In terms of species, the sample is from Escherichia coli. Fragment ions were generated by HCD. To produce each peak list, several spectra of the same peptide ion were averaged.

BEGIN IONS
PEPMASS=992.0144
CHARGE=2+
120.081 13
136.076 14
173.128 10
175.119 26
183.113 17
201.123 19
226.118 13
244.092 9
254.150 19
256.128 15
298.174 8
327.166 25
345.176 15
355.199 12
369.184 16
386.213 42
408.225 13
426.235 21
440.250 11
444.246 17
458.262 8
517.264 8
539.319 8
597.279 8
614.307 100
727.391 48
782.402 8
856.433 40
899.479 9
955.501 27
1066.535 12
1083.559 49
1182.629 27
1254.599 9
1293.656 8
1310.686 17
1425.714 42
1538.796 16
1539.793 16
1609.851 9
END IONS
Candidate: VTATAIDQ[Deamidated]VQVELPMPNR
ID confidence: 98%
Mods: deamidation on Q8
Chemical formula: C85H143N23O29S
Monoisotopic mass: 1982.0143 Da
Intensity explained: 70%
Order not fixed by the main ion series: V1-T2, A3-A5, I6-Q8, P14-M15, P16-N17
Peak annotations: {"y5": 614.31, "y9": 1083.56, "y6": 727.39, "y3": 386.21, "y7": 856.43, "y10": 1182.63, "y8": 955.50, "y1": 175.12, "b5-H2O": 426.24, "b2": 201.12, "b3-H2O": 254.15, "b2-H2O": 183.11, "b5": 444.25, "y13": 1539.79, "y3-NH3": 369.18, "internal-TATA": 345.18, "b4-H2O": 355.20, "y9-NH3": 1066.54, "a2": 173.13, "y5-NH3": 597.28, "b6-H2O": 539.32, "y11-H2O": 1293.66}